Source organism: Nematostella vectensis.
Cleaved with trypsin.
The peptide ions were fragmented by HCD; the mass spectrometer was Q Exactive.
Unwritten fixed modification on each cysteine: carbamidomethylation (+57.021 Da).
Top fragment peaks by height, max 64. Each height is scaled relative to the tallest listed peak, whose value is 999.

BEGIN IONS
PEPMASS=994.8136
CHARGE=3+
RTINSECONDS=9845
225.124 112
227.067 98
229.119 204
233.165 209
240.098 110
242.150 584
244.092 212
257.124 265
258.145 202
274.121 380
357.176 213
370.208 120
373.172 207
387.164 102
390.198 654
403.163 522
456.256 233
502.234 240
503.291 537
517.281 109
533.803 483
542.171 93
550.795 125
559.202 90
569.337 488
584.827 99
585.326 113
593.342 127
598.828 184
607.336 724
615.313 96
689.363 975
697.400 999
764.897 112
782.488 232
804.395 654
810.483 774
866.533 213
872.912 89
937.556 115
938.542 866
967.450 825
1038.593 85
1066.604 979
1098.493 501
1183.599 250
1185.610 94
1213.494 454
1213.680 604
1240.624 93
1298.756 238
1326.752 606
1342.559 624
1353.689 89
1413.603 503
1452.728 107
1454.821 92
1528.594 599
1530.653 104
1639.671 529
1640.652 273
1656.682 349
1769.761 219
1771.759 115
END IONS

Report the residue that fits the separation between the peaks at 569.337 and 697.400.
The gap is 128.063, which matches glutamine (Q), residue mass 128.059.

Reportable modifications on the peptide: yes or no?
No modifications to list.

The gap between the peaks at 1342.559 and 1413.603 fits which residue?
The step is 71.044; alanine (A) has residue mass 71.037 and matches it.

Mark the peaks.
  242.150 int. LQ
  244.092 int. QD
  257.124 int. QQ
  258.145 y2-H2O
  357.176 int. IQD
  370.208 int. QLQ
  373.172 y3-NH3
  390.198 y3
  456.256 b4
  517.281 int. LQQF
  533.803 b9²⁺
  569.337 b5
  598.828 b10-NH3²⁺
  607.336 b10²⁺
  689.363 y5
  697.400 b6
  782.488 a7
  804.395 y6
  810.483 b7
  938.542 b8
  967.450 y7
  1066.604 b9
  1098.493 y8
  1213.680 b10
  1298.756 a11
  1326.752 b11
  1342.559 y10
  1413.603 y11
  1454.821 b12
  1639.671 y13-NH3
  1656.682 y13
  1769.761 y14

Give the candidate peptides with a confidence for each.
{"LRDALQLQQFIQDAEDMYDWLNEK": "99%"}

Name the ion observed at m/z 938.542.
mz=938.542; ion=b8; description=the first 8 residues (LRDALQLQ), charge 1+